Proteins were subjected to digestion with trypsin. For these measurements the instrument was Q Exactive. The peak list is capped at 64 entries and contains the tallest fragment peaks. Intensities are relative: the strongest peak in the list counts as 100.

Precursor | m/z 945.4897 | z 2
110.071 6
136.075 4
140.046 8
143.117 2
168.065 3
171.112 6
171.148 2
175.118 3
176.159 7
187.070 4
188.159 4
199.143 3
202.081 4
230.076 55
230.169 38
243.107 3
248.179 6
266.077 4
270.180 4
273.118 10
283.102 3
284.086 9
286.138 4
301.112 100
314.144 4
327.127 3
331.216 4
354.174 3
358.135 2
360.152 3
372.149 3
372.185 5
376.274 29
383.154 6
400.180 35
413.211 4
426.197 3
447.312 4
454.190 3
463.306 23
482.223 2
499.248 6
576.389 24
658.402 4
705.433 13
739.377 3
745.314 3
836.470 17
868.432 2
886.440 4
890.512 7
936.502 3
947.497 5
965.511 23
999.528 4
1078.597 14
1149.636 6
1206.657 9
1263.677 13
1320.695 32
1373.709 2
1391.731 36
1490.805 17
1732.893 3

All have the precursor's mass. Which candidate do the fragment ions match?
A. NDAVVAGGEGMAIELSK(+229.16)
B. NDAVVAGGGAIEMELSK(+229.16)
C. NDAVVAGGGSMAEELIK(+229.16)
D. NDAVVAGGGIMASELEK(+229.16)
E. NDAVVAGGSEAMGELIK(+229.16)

NDAVVAGGGAIEMELSK(+229.16), labeled B. b and y ions matched in the spectrum: 13 for A, 17 for B, 11 for C, 11 for D and 10 for E.

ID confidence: 99%
Peak annotations:
  143.117 int. AV-CO
  171.112 int. AV
  171.148 int. VV-CO
  187.070 int. DA
  199.143 int. VV
  202.081 a2
  230.076 b2
  230.169 tag ion
  243.107 int. AGGG
  270.180 int. AVV
  273.118 a3
  283.102 b3-H2O
  284.086 b3-NH3
  286.138 int. DAV
  301.112 b3
  372.185 a4
  376.274 y1
  383.154 b4-NH3
  400.180 b4
  463.306 y2
  482.223 b5-NH3
  499.248 b5
  576.389 y3
  705.433 y4
  836.470 y5
  947.497 y6-H2O
  965.511 y6
  1078.597 y7
  1149.636 y8
  1206.657 y9
  1263.677 y10
  1320.695 y11
  1391.731 y12
  1490.805 y13